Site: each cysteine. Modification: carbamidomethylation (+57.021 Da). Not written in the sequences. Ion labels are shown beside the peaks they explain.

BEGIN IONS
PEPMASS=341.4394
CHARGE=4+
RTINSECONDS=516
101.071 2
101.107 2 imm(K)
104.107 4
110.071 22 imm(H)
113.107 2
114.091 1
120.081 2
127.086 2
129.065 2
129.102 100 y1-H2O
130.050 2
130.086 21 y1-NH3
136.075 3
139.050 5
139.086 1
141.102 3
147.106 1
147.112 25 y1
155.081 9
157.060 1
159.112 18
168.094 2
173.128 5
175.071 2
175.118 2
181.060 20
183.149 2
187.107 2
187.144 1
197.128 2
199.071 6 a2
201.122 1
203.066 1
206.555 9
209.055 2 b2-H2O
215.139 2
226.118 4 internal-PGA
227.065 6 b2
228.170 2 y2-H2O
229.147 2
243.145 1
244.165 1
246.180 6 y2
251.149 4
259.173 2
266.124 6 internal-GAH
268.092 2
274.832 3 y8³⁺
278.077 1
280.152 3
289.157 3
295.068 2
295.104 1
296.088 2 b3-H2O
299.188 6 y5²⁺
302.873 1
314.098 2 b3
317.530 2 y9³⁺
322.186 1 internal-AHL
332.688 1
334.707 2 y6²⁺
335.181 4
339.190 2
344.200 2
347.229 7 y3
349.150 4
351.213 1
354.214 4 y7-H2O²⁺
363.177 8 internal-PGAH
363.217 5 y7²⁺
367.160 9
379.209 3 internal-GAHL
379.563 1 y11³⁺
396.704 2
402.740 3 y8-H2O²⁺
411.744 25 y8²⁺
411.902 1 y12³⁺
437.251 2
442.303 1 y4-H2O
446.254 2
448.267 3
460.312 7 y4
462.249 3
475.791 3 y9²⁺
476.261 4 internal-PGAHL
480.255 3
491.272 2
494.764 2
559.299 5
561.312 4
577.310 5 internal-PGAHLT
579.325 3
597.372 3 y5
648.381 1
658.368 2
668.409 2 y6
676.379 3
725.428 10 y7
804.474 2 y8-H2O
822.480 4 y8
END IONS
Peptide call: ED(-18.01)SVKPGAHLTVK
Confidence in the match: 60%
Also possible: E(-18.01)DSVKPGAHLTVK - 25%; EDS(-18.01)VKPGAHLTVK - 5%
The doubt is over which residue is modified.
Observed mass: 1361.728 Da

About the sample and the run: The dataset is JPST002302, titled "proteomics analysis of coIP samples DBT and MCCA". The biological material was derived from Mus musculus. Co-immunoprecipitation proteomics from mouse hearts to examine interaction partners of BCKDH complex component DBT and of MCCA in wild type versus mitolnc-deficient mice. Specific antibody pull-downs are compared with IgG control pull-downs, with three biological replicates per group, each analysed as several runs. Recorded for this sample: treatment: anti-MCCA antibody pull-down. Protein cleavage by trypsin. Instrument = Q Exactive; fragmentation = HCD.